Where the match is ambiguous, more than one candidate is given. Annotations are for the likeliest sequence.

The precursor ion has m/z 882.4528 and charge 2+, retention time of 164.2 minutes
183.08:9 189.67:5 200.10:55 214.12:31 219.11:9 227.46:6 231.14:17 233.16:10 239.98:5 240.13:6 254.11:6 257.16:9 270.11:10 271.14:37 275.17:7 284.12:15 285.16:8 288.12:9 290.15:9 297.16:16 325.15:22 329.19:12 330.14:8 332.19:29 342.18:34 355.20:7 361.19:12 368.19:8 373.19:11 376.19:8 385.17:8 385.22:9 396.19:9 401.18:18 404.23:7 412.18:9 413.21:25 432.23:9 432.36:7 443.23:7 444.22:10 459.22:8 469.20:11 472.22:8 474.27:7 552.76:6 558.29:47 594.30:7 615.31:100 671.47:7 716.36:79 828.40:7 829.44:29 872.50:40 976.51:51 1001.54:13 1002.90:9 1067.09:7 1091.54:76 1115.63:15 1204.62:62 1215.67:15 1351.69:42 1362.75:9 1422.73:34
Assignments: y2 +QK (275.17); y3 +G (332.19); y5 +PE (558.29); y6 +G (615.31); y7 +T (716.36); y8 +L (829.44); y9 +F (976.51); y10 +D (1091.54); y11 +I (1204.62); y12 +F (1351.69); y13 +A (1422.73); b3 +AAA (214.12); b4 +Q (342.18); b5 +A (413.21); y2-H2O (257.16); y11-NH3 2+ (594.30); b4-NH3 (325.15); b5-NH3 (396.19); a5 (385.22); AQ internal (200.10); AF internal (219.11); AAQ internal (271.14); GPE internal (284.12); FID internal (376.19); TGPE internal (385.17); PEGQ internal (412.18)
Suggested sequence: AAAQAFIDFLTGPEGQK, 99%
Modified residues: none
Matched intensity: 68%
Cleavages seen: 12 of 16
From protein: ABC transporter, periplasmic substrate-binding protein (CT0670, Q8KEL8)
Position in protein: 232-248
Precursor neutral mass: 1762.891 Da

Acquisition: Material from Chlorobaculum tepidum TLS was analysed. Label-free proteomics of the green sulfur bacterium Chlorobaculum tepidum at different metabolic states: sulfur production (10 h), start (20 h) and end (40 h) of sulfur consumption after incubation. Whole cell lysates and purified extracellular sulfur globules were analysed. Sample conditions: material: whole cell lysate; time: 40 hours post incubation. The digest was prepared with trypsin. The peptide ions were fragmented by HCD.